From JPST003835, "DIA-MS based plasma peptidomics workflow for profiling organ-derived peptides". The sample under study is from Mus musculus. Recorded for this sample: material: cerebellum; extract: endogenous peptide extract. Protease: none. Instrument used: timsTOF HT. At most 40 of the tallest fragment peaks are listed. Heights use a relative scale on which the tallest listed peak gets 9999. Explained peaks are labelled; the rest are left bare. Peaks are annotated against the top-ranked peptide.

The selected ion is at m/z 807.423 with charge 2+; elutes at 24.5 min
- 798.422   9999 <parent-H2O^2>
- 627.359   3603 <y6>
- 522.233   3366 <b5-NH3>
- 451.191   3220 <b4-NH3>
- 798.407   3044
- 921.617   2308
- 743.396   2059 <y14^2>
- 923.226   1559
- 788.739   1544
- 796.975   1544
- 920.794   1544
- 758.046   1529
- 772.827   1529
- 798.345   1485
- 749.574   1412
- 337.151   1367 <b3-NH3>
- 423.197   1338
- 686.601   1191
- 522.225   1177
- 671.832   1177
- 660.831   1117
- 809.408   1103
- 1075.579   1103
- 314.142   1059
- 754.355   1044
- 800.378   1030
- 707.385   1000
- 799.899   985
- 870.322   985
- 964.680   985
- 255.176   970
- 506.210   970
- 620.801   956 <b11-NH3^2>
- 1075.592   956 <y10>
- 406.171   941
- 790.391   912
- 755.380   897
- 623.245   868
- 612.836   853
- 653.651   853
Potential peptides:
#1 QPQNASTFINRPALG, 60%
#2 none of these, 40%
Observed mass: 1612.831 Da